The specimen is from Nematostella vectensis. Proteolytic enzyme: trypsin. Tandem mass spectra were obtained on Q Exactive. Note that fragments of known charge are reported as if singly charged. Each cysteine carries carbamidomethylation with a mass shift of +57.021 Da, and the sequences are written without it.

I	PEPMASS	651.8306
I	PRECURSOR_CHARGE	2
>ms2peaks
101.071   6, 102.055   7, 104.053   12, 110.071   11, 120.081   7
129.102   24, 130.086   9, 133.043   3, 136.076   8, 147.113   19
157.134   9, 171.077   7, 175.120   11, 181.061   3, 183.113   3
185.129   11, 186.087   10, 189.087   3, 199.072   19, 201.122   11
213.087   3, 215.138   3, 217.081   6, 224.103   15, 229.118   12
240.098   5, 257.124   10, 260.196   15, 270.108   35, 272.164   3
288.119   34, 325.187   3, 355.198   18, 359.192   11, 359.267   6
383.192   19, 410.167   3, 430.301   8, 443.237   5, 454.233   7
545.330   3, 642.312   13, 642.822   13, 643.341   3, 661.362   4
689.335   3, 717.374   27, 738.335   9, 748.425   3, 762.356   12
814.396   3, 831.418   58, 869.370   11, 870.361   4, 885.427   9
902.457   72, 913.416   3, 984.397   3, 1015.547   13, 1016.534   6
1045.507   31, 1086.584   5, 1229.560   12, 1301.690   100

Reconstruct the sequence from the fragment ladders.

For precursor m/z 651.8306 and charge 2+: neutral mass 1301.647 Da.

y series, C-terminal end first, starting from the mass of water plus a proton (19.018):
y1 147.113: +128.095 = K
y2 260.196: +113.083 = L/I
y3 359.267: +99.071 = V
y4 430.301: +71.034 = A
y5 545.330: +115.029 = D
y7 717.374: +172.044 = maybe D + G; order not shown
y8 831.418: +114.044 = N
y9 902.457: +71.039 = A
y10 1015.547: +113.090 = L/I
y11 1086.584: +71.037 = A
From the last y ion up to MH+: 216.07 = maybe D + T, or E + S; order not shown

Series: b; read from: N-terminus; start: a proton (1.007):
b2 217.081: +216.074 = maybe D + T, or E + S; order not shown
b3 288.119: +71.038 = A

Result: [216.074]ALAN[172.044]DAVLK, incomplete where a mass is shown. Read L as L or I.

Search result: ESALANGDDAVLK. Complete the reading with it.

216.074 = ES (calculated 216.075)
172.044 = GD (calculated 172.048)
Total: 1301.646 Da calculated, 1301.647 Da from the precursor.

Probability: 0.99
Assignments:
102.06	a1
129.10	y1-H2O
130.09	y1-NH3
147.11	y1
157.13	internal-AL-CO
185.13	internal-AL
186.09	internal-AN
189.09	a2
199.07	b2-H2O
217.08	b2
260.20	y2
270.11	b3-H2O
288.12	b3
359.19	y7 2+
359.27	y3
383.19	b4-H2O
430.30	y4
454.23	b5-H2O
545.33	y5
642.82	parent-H2O 2+
717.37	y7
814.40	y8-NH3
831.42	y8
885.43	y9-NH3
902.46	y9
1015.55	y10
1086.58	y11